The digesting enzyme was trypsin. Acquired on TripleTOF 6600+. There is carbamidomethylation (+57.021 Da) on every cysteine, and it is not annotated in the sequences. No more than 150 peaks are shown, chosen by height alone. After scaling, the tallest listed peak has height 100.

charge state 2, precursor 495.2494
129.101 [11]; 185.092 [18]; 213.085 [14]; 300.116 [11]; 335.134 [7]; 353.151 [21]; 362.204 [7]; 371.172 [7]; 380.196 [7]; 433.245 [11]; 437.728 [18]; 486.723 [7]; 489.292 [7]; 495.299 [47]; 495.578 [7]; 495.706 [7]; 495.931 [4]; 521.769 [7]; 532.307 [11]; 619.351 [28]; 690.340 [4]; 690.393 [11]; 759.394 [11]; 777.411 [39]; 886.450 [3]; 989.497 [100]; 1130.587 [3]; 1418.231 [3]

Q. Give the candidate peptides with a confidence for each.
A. DPSASVAAGSK - 99%

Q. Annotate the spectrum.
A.
m/z 129.101: y1-H2O
m/z 185.092: a2
m/z 213.085: b2
m/z 300.116: b3
m/z 353.151: b4-H2O
m/z 362.204: y4
m/z 380.196: y9-H2O^2
m/z 433.245: y5
m/z 437.728: y10^2
m/z 532.307: y6
m/z 619.351: y7
m/z 759.394: y9-H2O
m/z 777.411: y9